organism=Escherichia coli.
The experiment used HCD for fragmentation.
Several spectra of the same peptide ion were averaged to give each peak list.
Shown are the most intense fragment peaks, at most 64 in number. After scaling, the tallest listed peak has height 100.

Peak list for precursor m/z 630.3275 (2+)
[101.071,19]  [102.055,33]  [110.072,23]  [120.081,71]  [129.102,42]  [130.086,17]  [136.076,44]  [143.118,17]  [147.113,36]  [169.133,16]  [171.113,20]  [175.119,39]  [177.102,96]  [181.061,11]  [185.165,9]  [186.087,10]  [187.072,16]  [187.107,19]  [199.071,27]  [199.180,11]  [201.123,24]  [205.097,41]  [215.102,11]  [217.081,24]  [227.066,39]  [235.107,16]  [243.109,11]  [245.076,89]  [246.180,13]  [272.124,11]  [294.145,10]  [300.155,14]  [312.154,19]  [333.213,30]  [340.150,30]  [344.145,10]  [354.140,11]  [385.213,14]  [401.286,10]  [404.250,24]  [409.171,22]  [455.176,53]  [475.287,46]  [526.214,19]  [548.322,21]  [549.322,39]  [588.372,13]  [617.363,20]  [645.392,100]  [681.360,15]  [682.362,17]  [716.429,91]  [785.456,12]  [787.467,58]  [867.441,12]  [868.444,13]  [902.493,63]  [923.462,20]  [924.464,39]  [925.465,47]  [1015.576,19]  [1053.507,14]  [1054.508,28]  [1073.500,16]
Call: EDLDAAGIAASVK (99%)
Mods: none | Bonds covered: 11 of 12 | From protein: Protein YebF (yebF, P33219) | Location: 36-48 | Protein's organism: Escherichia coli | Order not fixed by the main ion series: E1-D2
Marked peaks:
m/z 147.11: y1
m/z 246.18: y2
m/z 333.21: y3
m/z 404.25: y4
m/z 475.29: y5
m/z 588.37: y6
m/z 645.39: y7
m/z 716.43: y8
m/z 787.47: y9
m/z 902.49: y10
m/z 1015.58: y11
m/z 245.08: b2
m/z 129.10: y1-H2O
m/z 130.09: y1-NH3
m/z 227.07: b2-H2O
m/z 340.15: b3-H2O
m/z 455.18: b4-H2O
m/z 526.21: b5-H2O
m/z 102.06: a1
m/z 217.08: a2
m/z 143.12: internal GI-CO
m/z 171.11: internal GI
m/z 187.07: internal DA
m/z 187.11: internal SV
m/z 300.16: internal LDA
m/z 344.15: internal DLD